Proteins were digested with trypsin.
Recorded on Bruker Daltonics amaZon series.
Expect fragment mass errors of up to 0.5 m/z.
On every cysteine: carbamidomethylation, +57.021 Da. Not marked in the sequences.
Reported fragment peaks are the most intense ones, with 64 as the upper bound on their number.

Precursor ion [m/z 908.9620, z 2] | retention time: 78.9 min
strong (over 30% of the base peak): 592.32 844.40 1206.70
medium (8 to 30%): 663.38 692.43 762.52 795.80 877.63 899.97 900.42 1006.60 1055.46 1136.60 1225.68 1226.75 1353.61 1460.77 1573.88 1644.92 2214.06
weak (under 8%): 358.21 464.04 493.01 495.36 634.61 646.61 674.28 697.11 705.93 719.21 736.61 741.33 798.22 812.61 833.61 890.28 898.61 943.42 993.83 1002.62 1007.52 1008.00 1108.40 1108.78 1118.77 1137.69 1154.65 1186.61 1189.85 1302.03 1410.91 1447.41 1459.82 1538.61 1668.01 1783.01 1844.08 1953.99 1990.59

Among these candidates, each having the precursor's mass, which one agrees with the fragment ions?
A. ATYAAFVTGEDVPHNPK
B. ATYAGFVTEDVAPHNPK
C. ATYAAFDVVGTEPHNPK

B (ATYAGFVTEDVAPHNPK). The b and y ion matches total 10 for A, 19 for B and 10 for C.

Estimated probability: 0.99
Assignments: y3 at 358.21 | y4 at 495.36 | y5 at 592.32 | y6 at 663.38 | y7 at 762.52 | y8 at 877.63 | y9 at 1006.60 | y11 at 1206.70 | y12 at 1353.61 | y13 at 1410.91 | y13^2+ at 705.93 | y14^2+ at 741.33 | y15 at 1644.92 | b10 at 1055.46 | b11 at 1154.65 | b12 at 1225.68 | b14 at 1459.82 | b15 at 1573.88 | y6-17 at 646.61 | y11-17 at 1189.85 | y13-18^2+ at 697.11 | b7-18 at 692.43 | b11-18 at 1136.60 | prec-18^2+ at 899.97 | y9 isotope at 1007.52 | b11-18 isotope at 1137.69